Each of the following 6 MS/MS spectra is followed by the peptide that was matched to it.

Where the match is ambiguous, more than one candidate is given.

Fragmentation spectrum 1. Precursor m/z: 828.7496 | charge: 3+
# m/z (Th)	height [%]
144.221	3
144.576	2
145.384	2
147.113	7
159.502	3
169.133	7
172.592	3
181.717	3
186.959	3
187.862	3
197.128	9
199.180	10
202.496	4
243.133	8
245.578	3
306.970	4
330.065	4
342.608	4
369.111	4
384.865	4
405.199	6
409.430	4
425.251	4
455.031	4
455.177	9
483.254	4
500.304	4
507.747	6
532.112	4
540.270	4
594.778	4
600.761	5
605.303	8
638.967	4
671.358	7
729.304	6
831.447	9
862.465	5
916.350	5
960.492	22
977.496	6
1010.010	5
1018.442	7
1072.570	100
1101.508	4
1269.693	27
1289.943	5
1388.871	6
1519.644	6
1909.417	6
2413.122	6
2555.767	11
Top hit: EDDQKPLTSSNPVLELELAEEK
Reliability: fairly high
Assigned peaks: 147.113 y1, 405.199 y3, 507.747 b9^2+, 831.447 y7, 960.492 y8, 1101.508 b10, 1269.693 y11

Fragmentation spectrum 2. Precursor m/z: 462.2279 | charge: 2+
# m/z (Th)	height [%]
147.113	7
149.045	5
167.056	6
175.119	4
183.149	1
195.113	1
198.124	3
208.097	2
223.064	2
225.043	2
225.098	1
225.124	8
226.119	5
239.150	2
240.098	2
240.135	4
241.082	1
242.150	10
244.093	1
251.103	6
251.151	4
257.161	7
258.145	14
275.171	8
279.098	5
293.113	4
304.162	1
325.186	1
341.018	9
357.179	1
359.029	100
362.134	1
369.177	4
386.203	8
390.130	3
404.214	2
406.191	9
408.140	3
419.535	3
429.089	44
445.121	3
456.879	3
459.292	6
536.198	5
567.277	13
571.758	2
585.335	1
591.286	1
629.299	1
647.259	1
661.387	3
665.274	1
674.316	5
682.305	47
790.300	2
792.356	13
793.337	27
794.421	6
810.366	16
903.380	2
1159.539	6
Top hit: LQDYEQK
Reliability: high
Assigned peaks: 147.113 y1, 225.124 b2-NH3, 242.150 b2, 257.161 y2-H2O, 258.145 y2-NH3, 275.171 y2, 357.179 b3, 386.203 y3-H2O, 390.130 internal DYE-H2O, 404.214 y3, 408.140 internal DYE, 536.198 internal QDYE, 567.277 y4, 665.274 y5-NH3, 682.305 y5, 792.356 y6-H2O, 793.337 y6-NH3, 810.366 y6

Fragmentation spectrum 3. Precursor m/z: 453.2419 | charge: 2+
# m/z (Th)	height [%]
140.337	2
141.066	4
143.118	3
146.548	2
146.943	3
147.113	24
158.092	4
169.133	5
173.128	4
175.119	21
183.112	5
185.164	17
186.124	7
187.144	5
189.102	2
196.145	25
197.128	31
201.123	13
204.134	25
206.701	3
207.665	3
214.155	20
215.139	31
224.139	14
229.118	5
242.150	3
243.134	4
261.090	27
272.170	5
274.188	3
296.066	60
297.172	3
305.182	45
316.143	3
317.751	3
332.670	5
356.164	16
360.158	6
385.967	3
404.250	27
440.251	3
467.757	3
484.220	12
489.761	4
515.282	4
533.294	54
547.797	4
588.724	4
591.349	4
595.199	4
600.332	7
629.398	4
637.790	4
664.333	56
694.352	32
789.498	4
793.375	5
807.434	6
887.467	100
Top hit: QLMEVTGK
Reliability: high
Assigned peaks: 147.113 y1, 186.124 y2-H2O, 204.134 y2, 214.155 a2, 224.139 b2-H2O, 242.150 b2, 305.182 y3, 332.670 y6^2+, 356.164 b3-NH3, 360.158 internal MEV, 404.250 y4, 484.220 b4-H2O, 515.282 y5-H2O, 533.294 y5, 664.333 y6

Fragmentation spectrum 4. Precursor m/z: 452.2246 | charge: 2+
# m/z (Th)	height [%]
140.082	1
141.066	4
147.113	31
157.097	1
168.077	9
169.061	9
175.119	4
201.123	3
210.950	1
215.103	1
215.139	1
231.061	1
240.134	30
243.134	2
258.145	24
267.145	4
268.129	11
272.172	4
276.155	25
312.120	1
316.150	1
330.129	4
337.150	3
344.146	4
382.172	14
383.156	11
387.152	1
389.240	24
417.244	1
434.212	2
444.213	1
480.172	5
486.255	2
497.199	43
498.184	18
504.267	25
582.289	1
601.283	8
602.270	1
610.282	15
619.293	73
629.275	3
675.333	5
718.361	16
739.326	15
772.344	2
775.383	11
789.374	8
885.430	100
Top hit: QGVDDIEK
Reliability: high
Assigned peaks: 147.113 y1, 157.097 internal GV, 168.077 b2-H2O, 169.061 b2-NH3, 215.103 internal VD, 215.139 internal IE-CO, 231.061 internal DD, 243.134 internal IE, 258.145 y2-H2O, 267.145 b3-H2O, 268.129 b3-NH3, 276.155 y2, 330.129 internal VDD, 344.146 internal DDI, 382.172 b4-H2O, 383.156 b4-NH3, 387.152 internal GVDD, 389.240 y3, 486.255 y4-H2O, 497.199 b5-H2O, 498.184 b5-NH3, 504.267 y4, 601.283 y5-H2O, 602.270 y5-NH3, 610.282 b6-H2O, 619.293 y5, 718.361 y6, 739.326 b7-H2O, 775.383 y7

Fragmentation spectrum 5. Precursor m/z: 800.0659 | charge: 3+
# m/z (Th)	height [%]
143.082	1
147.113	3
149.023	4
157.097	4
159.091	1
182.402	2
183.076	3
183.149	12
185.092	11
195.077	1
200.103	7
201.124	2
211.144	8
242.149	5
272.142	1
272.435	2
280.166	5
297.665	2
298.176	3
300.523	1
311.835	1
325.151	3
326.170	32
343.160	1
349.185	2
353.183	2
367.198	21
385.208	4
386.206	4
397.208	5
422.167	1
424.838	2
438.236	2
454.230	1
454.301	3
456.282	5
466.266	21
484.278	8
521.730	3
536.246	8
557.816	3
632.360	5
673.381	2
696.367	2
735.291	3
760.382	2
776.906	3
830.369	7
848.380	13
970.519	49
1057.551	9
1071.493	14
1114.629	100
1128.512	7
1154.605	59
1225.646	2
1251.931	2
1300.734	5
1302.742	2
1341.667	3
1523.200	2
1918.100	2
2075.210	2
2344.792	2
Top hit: AAEQM(ox)STLPIDAPSPLENLEQK
Reliability: fairly high
Assigned peaks: 143.082 b2, 147.113 y1, 280.166 internal SPL-H2O, 298.176 internal SPL, 326.170 internal PID, 353.183 internal APSP, 386.206 y3-H2O, 397.208 internal PIDA, 454.230 internal PLEN, 735.291 b7, 760.382 y6, 830.369 b8-H2O, 848.380 b8, 970.519 y8, 1057.551 y9, 1154.605 y10, 1225.646 y11

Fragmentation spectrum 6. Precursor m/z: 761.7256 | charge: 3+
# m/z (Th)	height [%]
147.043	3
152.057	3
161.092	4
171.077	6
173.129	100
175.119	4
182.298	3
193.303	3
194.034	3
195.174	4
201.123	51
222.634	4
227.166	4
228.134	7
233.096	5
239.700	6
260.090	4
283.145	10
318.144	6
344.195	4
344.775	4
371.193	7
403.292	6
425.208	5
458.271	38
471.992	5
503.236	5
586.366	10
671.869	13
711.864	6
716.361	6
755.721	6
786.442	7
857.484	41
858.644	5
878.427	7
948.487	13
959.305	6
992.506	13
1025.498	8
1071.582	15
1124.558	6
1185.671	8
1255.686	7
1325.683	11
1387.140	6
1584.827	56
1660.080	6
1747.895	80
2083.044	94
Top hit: TVTSFYNQSAIDVAAEKPSVR
Reliability: high
Assigned peaks: 173.129 a2, 175.119 y1, 201.123 b2, 344.195 y3-NH3, 371.193 b4-H2O, 458.271 y4, 586.366 y5, 671.869 y13^2+, 755.721 precursor-H2O^3+, 786.442 y7, 857.484 y8, 1071.582 y10, 1584.827 y15, 1747.895 y16, 2083.044 y19

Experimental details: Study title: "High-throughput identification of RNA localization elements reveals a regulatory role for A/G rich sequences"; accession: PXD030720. The sample derives from Mus musculus. Digestion: trypsin. MS instrument: Q Exactive HF. These are deconvoluted peaks, so an ion of higher charge, the precursor included, can appear at its 1+ m/z.